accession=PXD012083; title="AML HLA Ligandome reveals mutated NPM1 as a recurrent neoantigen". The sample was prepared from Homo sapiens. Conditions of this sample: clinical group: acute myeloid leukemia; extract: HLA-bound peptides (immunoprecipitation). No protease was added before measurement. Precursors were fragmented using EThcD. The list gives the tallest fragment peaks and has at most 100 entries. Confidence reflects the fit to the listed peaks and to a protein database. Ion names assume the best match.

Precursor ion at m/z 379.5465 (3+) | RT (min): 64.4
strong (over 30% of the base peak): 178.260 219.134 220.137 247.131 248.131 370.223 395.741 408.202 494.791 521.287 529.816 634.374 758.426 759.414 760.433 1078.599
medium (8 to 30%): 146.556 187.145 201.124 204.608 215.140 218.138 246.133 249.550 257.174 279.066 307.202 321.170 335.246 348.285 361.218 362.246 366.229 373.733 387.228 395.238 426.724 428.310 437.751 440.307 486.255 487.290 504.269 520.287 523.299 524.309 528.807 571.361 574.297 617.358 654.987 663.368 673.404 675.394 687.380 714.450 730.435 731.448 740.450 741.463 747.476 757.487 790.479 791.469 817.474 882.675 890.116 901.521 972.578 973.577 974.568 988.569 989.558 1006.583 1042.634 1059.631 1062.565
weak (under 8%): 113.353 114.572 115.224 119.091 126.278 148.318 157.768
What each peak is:
520.287	y4
373.733	y6++
617.358	z5
730.435	z6
817.474	z7
973.577	z8
487.290	z8++
504.269	b4
387.228	b6++
437.751	b7++
321.170	c2
408.202	c3
204.608	c3++
521.287	c4
634.374	c5
790.479	c6
395.741	c6++
988.569	c8
494.791	c8++
972.578	y8-NH3
248.131	z2+H
731.448	z6+H
486.255	b4-H2O
Candidates, best first:
- M(+15.99)RSLLRTPF [almost certain]
Theoretical neutral mass: 1135.6172 Da
Bonds covered: 8 of 8
Taxon: Homo sapiens
Stretches of unproven order: none